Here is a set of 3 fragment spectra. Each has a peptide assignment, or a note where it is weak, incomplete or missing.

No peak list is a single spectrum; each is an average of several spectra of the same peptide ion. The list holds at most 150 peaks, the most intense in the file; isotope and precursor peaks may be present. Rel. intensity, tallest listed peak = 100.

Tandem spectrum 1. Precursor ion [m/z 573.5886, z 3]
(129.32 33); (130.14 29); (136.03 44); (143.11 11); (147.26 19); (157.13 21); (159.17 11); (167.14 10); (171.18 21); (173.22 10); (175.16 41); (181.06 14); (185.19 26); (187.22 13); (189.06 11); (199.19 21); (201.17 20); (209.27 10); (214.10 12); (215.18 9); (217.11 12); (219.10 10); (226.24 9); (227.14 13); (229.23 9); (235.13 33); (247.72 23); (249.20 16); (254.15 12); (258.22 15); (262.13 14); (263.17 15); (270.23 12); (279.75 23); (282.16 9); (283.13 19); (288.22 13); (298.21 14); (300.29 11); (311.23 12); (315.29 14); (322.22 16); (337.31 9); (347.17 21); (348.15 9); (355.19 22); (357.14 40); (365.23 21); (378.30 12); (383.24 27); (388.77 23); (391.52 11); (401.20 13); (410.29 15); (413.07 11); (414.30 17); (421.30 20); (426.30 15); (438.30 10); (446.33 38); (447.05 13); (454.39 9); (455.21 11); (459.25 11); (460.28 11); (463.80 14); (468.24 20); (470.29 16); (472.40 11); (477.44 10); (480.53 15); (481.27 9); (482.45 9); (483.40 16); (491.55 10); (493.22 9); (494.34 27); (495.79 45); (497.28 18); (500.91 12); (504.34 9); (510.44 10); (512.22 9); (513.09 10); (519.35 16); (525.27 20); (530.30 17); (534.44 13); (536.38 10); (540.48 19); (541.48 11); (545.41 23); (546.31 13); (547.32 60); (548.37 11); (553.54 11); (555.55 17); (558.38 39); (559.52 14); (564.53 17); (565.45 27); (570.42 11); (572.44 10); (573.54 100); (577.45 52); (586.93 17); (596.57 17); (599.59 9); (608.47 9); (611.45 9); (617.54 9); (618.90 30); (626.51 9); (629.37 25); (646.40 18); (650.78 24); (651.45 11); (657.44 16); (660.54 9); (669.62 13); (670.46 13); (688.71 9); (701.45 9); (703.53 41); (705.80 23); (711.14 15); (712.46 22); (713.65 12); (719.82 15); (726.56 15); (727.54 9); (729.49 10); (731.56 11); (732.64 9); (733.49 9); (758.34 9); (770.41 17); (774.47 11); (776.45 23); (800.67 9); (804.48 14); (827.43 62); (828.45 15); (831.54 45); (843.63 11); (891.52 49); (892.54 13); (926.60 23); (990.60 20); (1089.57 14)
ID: ESTTM[Oxidation]YVDFAHVM[Oxidation]R [0.99]
Molecular formula: C73H111N19O25S2
Identified fragments: y1 (175.16); y2 (322.22); y3 (421.30); y4 (558.38); y5 (629.37); y6 (776.45); y7 (891.52); y7++ (446.33); y8 (990.60); y8++ (495.79); y9++ (577.45); y10++ (650.78); y11+++ (468.24); b2 (217.11); b8++ (472.40); y1-H2O (157.13); Y immonium (136.03); y4 M+1 (559.52); y7 M+1 (892.54)

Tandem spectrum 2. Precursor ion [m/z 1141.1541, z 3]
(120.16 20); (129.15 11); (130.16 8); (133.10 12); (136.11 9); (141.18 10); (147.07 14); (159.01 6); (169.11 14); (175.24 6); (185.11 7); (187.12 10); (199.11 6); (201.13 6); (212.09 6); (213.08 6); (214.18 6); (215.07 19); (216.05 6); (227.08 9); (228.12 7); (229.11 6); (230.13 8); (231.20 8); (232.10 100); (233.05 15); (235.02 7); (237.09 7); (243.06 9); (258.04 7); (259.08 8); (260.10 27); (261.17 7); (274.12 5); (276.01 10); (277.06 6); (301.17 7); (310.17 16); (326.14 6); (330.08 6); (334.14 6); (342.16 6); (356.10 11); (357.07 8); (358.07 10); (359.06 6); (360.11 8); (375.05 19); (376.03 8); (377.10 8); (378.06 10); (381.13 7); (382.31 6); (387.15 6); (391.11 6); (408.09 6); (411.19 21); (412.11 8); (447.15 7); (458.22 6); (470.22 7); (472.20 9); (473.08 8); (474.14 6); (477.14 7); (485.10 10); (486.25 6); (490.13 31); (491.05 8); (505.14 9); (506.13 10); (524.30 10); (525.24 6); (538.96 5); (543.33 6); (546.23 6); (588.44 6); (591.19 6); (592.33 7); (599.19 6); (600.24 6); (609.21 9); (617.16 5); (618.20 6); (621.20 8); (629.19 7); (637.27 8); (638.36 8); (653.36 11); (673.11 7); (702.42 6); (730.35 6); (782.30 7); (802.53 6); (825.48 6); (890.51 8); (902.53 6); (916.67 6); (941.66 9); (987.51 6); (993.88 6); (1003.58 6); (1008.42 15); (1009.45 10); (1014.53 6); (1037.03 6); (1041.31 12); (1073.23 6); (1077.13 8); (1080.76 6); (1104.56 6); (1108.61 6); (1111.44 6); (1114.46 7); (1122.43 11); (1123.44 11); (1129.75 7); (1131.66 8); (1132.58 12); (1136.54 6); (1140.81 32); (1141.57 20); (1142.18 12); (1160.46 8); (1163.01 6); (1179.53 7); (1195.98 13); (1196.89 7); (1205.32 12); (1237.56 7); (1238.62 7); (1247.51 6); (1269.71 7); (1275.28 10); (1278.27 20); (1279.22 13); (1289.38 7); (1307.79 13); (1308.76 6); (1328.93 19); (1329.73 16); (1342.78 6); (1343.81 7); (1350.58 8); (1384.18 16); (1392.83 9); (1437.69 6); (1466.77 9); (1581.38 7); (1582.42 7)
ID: C[Carbamidomethyl]VDDFQTFQQ[Deamidated]EGWHYELDNPEEEITYK [0.50]; C[Carbamidomethyl]VDDFQTFQ[Deamidated]QEGWHYELDNPEEEITYK [0.30]; C[Carbamidomethyl]VDDFQ[Deamidated]TFQQEGWHYELDNPEEEITYK [0.10]; C[Carbamidomethyl]VDDFQTFQQEGWHYELDN[Deamidated]PEEEITYK [0.10]
Identified fragments (first sequence): y1 (147.07); y2 (310.17); y3 (411.19); y4 (524.30); y5 (653.36); y6 (782.30); y8 (1008.42); y9 (1122.43); y10 (1237.56); y11 (1350.58); y19++ (1205.32); y21++ (1328.93); y23++ (1466.77); b2 (260.10); b3 (375.05); b4 (490.13); b5 (637.27); y1-H2O (129.15); y19-H2O++ (1195.98); y22-H2O++ (1384.18); b4-H2O (472.20); a1 (133.10); a2 (232.10); a5 (609.21); y14++ or b14++ (890.51); F immonium (120.16); Y immonium (136.11); W immonium (159.01); y3 M+1 (412.11); b4 M+1 (491.05); y8 M+1 (1009.45)

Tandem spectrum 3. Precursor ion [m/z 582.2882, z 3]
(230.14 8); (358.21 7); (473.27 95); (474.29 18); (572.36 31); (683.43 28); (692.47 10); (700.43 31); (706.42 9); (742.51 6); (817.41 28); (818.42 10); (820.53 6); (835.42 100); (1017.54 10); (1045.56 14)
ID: EERDTFGPIQVPNDK [0.90]
Molecular formula: C75H117N21O27
Identified fragments: y4 (473.27); y5 (572.36); y6 (700.43); b7 (835.42); b9 (1045.56); b13++ (742.51); y3-H2O (358.21); y6-NH3 (683.43); b7-H2O (817.41); a9 (1017.54); y4 M+1 (474.29); b7-H2O M+1 (818.42)

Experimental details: The sample derives from Zea mays. Dissociation method: HCD. Low-resolution MS/MS; allow 0.5 m/z on fragment masses.